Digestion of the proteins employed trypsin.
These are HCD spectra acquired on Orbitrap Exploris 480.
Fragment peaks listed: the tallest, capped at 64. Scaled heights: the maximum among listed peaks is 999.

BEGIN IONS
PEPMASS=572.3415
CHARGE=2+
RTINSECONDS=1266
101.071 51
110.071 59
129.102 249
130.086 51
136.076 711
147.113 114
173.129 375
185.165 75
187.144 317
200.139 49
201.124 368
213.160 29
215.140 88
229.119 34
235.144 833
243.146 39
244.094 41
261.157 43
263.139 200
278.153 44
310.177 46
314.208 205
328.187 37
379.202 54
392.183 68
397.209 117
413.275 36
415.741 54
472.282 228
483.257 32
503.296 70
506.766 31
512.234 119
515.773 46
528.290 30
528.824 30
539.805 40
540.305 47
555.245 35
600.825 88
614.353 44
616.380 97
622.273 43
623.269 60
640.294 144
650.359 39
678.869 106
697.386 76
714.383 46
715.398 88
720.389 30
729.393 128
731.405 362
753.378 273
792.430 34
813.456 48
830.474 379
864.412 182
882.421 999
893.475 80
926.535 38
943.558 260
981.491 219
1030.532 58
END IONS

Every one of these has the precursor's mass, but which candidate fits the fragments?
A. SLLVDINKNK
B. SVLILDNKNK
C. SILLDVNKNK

A = SLLVDINKNK. The b and y ions that match come to 13 for A, 6 for B and 10 for C.

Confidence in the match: confident
Matched peaks:
mz,ion
147.113,y1 +K
261.157,y2 +N
503.296,y4 +NK
616.380,y5 +I
731.405,y6 +D
830.474,y7 +V
415.741,y7++
943.558,y8 +L
472.282,y8++
528.824,y9++ +L
201.124,b2 +SL
314.208,b3 +L
413.275,b4 +V
129.102,y1-H2O
130.086,y1-NH3
243.146,y2-H2O
714.383,y6-NH3
813.456,y7-NH3
926.535,y8-NH3
173.129,a2
328.187,internal LVD
Likely co-fragmented peptide: YVELQDSYK (2+), giving b2 263.139, y2 310.177, b3 392.183, y3 397.209, y4 512.234, y5 640.294, y6 753.378, y7 882.421, y8 981.491